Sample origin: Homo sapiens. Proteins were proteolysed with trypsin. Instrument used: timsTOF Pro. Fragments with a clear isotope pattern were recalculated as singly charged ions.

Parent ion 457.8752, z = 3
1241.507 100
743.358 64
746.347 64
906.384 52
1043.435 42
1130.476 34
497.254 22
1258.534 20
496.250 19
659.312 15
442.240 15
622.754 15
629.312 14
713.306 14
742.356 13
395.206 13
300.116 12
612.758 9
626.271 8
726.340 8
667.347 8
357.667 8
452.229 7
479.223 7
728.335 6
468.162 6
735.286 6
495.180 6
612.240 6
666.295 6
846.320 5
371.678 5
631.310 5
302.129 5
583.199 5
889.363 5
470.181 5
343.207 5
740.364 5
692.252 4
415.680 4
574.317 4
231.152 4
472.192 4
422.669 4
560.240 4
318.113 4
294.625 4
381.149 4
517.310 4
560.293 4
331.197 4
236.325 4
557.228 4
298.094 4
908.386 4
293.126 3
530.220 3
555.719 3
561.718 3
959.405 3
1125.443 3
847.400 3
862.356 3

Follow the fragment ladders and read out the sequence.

With a charge of 3+, the precursor at m/z 457.8752 amounts to 1370.604 Da as a neutral molecule.

Reading the y ions from the C-terminus, with water plus a proton (19.018) as the start:
y 395.206: +376.188 = an unresolved gap
y 496.250: +101.044 = T
y 659.312: +163.062 = Y
y 746.347: +87.035 = S
y 906.384: +160.037 = C(+57.02)
y 1043.435: +137.051 = H
y 1130.476: +87.041 = S
y 1258.534: +128.058 = Q
Whole peptide (MH+) minus the last y ion: 113.08 = L/I

From a start of one proton (1.007), the b ions read from the N-terminal end:
b 626.271: +625.264 = an unresolved gap
b 713.306: +87.035 = S

These singly charged ions give only part of the sequence: LQSHC(+57.02)SYT<gap 376.188>. I and L are not distinguished.

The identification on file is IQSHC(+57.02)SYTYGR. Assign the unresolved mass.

The gap of 376.188 is YGR, calculated 376.186.
Its calculated mass is 1370.604 Da, and the precursor gives 1370.604.

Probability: 99%
Marked peaks: 395.206 -> y3, 479.223 -> y4-17, 496.250 -> y4, 557.228 -> y9-17^2+, 626.271 -> b5, 659.312 -> y5, 713.306 -> b6, 728.335 -> y6-18, 746.347 -> y6, 889.363 -> y7-17, 906.384 -> y7, 959.405 -> b8-18, 1043.435 -> y8, 1130.476 -> y9, 1241.507 -> y10-17, 1258.534 -> y10